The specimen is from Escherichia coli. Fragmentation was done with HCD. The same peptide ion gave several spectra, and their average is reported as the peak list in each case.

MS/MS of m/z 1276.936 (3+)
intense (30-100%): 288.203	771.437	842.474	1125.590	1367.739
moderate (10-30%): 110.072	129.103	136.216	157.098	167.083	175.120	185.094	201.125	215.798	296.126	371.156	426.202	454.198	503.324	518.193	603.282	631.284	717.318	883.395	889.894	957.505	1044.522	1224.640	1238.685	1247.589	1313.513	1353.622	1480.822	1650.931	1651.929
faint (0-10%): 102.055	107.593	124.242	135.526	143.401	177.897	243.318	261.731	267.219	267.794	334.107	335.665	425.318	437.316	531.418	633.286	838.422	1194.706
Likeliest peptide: EPSEGMLC(+57.02)SFSELGISDDHSGIIELPADAPIGTDIR
Chance of being right: 0.90
From protein: Phenylalanine--tRNA ligase beta subunit (pheT, P07395); Species: Escherichia coli
What each peak is:
102.055  a1
110.072  Imm-H
157.098  internal-PS-CO
167.083  internal-PS-H2O
175.120  y1
185.094  internal-PS
201.125  internal-IS
288.203  y2
296.126  b3-H2O
371.156  internal-PSEG
771.437  y7
842.474  y8
957.505  y9
1044.522  y20-NH3++
1125.590  y11
1238.685  y12
1367.739  y13
1480.822  y14
1650.931  y16
1651.929  y16 13C